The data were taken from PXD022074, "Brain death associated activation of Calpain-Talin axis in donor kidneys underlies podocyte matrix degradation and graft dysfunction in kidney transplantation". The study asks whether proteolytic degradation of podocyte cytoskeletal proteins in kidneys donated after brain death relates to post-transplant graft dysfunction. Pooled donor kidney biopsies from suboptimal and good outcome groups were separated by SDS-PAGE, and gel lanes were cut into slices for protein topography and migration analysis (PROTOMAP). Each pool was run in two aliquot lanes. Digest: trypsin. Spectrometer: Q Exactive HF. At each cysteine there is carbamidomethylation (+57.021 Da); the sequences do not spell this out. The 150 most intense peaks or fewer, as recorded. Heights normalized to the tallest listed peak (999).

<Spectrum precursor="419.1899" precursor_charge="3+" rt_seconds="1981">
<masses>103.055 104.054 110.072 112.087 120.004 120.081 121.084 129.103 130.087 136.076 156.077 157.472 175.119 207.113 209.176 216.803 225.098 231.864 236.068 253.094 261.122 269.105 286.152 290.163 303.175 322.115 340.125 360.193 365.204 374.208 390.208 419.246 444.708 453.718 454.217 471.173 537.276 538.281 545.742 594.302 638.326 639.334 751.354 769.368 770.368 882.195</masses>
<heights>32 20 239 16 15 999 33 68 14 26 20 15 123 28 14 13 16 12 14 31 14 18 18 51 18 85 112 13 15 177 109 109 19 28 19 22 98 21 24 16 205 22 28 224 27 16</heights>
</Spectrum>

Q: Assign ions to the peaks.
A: y1 (175.12); y2 (303.18); y3 (390.21); y4 (537.28); y5 (638.33); y6 (769.37); y7^2+ (453.72); y2-NH3 (286.15); y6-H2O (751.35); y7-H2O^2+ (444.71); y9-H2O^2+ (545.74); a2 (207.11); internal DH-CO (225.10); internal DH (253.09); internal HM (269.11); internal SDH-H2O (322.12); internal SDH (340.13); imm(M) (104.05); imm(H) (110.07); imm(R-NH3) (112.09); imm(F) (120.08); imm(F) isotope (121.08); y7^2+ isotope (454.22); y4 isotope (538.28); y5 isotope (639.33); y6 isotope (770.37)

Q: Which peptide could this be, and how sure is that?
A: FSDHMTFSQR (prob. 0.99)

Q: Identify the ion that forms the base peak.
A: That peak, m/z 120.081, is imm(F): the immonium ion of phenylalanine.

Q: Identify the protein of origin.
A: UDP-glucuronosyltransferase 1A6 (UGT1A6, P19224), residues 199 to 208.